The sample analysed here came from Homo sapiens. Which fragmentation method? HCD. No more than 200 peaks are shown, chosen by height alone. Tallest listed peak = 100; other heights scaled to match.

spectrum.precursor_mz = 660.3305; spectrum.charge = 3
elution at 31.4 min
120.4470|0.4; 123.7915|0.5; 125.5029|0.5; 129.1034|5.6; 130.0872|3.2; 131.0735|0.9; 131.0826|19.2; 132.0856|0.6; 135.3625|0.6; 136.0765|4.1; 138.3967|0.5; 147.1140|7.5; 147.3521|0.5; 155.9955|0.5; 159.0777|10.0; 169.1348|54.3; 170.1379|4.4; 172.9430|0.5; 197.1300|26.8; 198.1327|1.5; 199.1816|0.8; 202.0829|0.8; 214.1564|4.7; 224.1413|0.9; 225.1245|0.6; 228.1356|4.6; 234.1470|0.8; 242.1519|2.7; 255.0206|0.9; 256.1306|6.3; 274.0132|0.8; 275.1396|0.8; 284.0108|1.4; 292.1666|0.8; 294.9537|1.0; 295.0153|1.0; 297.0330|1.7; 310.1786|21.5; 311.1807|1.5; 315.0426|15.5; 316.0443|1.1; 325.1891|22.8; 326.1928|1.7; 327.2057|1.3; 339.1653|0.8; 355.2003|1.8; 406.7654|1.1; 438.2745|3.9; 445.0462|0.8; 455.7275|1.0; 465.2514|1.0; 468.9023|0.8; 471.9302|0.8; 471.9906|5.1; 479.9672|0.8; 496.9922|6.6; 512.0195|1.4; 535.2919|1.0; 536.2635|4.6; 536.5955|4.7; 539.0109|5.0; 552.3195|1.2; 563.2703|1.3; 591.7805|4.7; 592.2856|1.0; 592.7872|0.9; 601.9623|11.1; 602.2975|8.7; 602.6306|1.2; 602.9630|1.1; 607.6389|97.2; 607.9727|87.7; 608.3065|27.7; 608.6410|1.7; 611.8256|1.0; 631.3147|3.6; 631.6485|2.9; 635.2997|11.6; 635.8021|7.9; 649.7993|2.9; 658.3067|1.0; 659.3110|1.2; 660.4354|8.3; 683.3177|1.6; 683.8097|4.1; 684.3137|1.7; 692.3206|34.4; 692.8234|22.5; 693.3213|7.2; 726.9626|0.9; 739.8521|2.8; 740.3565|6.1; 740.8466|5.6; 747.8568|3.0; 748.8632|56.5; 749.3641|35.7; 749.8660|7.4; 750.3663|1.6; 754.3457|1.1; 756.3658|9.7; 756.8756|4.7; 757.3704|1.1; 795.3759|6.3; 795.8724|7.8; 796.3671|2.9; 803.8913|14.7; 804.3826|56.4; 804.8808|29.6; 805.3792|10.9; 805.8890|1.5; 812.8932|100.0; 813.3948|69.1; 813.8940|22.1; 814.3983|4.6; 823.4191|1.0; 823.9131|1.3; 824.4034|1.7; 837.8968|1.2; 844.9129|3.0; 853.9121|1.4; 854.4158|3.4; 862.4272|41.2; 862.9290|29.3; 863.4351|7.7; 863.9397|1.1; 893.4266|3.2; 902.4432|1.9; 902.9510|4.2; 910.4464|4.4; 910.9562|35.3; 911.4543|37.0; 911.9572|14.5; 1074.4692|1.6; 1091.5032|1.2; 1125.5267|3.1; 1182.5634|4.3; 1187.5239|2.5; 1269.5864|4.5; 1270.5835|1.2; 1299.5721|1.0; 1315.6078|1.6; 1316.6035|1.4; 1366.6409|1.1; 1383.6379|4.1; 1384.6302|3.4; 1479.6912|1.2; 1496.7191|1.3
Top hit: SAPVQLNSGSQSNRNEYK
Posterior probability: 0.99
Also possible: none close
Backbone bonds with an ion: 13 of 17 | From protein: SH3 domain-containing YSC84-like protein 1 (SH3YL1, Q96HL8) | Location: 250-267 | Taxon: Homo sapiens | Precursor neutral mass: 1977.970 Da
What each peak is: 129.10 -> y1-H2O | 130.09 -> y1-NH3 | 131.08 -> a2 | 132.09 -> a2 iso1 | 136.08 -> imm. Y | 147.11 -> y1 | 159.08 -> b2 | 169.13 -> int. PV-CO | 170.14 -> int. PV-CO iso1 | 197.13 -> int. PV | 198.13 -> int. PV iso1 | 202.08 -> int. NS | 214.16 -> int. QL-CO | 228.14 -> a3 | 242.15 -> int. QL | 256.13 -> b3 | 292.17 -> y2-H2O | 310.18 -> y2 | 311.18 -> y2 iso1 | 325.19 -> int. PVQ | 326.19 -> int. PVQ iso1 | 327.21 -> a4 | 355.20 -> b4 | 438.27 -> int. PVQL | 455.73 -> y7(2+) | 465.25 -> b5-H2O | 552.32 -> int. PVQLN | 563.27 -> y9(2+) | 591.78 -> y10(2+) | 592.29 -> y10(2+) iso1 | 592.79 -> y10(2+) iso2 | 607.64 -> y16(3+) | 607.97 -> y16(3+) iso1 | 608.31 -> y16(3+) iso2 | 608.64 -> y16(3+) iso3 | 631.31 -> y17(3+) | 631.65 -> y17(3+) iso1 | 635.30 -> y11(2+) | 635.80 -> y11(2+) iso1 | 683.32 -> y12-H2O(2+) | 683.81 -> y12-NH3(2+) | 684.31 -> y12-NH3(2+) iso1 | 692.32 -> y12(2+) | 692.82 -> y12(2+) iso1 | 693.32 -> y12(2+) iso2 | 739.85 -> y13-H2O(2+) | 740.36 -> y13-NH3(2+) | 748.86 -> y13(2+) | 749.36 -> y13(2+) iso1 | 749.87 -> y13(2+) iso2 | 750.37 -> y13(2+) iso3 | 803.89 -> y14-H2O(2+) | 804.38 -> y14-NH3(2+) | 804.88 -> y14-NH3(2+) iso1 | 805.38 -> y14-NH3(2+) iso2 | 812.89 -> y14(2+) | 813.39 -> y14(2+) iso1 | 813.89 -> y14(2+) iso2 | 814.40 -> y14(2+) iso3 | 823.42 -> y6 | 853.91 -> y15-NH3(2+) | 862.43 -> y15(2+) | 862.93 -> y15(2+) iso1 | 863.44 -> y15(2+) iso2 | 863.94 -> y15(2+) iso3 | 902.44 -> y16-NH3(2+) | 910.45 -> y7 | 910.96 -> y16(2+) | 911.45 -> y16(2+) iso1 | 911.96 -> y16(2+) iso2 | 1125.53 -> y9 | 1182.56 -> y10 | 1269.59 -> y11 | 1270.58 -> y11 iso1 | 1383.64 -> y12 | 1384.63 -> y12 iso1 | 1479.69 -> y13-NH3 | 1496.72 -> y13